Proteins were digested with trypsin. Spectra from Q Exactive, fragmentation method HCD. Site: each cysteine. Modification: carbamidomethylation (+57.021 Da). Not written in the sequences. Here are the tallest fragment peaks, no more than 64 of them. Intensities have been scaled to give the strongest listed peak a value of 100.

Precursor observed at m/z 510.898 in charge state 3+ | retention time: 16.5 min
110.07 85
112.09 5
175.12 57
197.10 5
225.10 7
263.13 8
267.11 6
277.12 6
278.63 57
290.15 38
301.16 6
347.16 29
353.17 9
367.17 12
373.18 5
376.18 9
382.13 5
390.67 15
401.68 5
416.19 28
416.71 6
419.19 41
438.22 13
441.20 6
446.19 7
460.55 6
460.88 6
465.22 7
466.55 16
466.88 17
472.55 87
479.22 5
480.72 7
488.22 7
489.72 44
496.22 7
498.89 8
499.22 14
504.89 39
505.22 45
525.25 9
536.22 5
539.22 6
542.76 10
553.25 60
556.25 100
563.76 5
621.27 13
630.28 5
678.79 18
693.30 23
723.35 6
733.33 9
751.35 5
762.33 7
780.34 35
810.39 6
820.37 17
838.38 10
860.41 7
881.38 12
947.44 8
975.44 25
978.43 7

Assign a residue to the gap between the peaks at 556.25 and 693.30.
The gap equals 137.05 and corresponds to histidine (H), which has a residue mass of 137.06.

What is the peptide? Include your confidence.
DGSRHPTSHHEDR
Posterior probability: 99%

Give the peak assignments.
175.12 y1 | 290.15 y2 | 419.19 y3 | 556.25 y4 | 278.63 y4++ | 693.30 y5 | 347.16 y5++ | 780.34 y6 | 390.67 y6++ | 881.38 y7 | 441.20 y7++ | 978.43 y8 | 489.72 y8++ | 472.55 y12+++ | 416.19 b4 | 553.25 b5 | 277.12 b5++ | 751.35 b7 | 376.18 b7++ | 838.38 b8 | 975.44 b9 | 488.22 b9++ | 621.27 b11++ | 678.79 b12++ | 539.22 y4-NH3 | 762.33 y6-H2O | 480.72 y8-H2O++ | 536.22 b5-NH3 | 733.33 b7-H2O | 367.17 b7-H2O++ | 820.37 b8-H2O | 479.22 b9-H2O++ | 525.25 a5 | 723.35 a7 | 810.39 a8 | 947.44 a9 | 504.89 precursor-H2O+++ | 505.22 precursor-NH3+++ | 197.10 internal-SH-CO | 225.10 internal-SH | 267.11 internal-HE | 301.16 internal-GSR | 438.22 internal-GSRH | 110.07 imm(H) | 112.09 imm(R-NH3)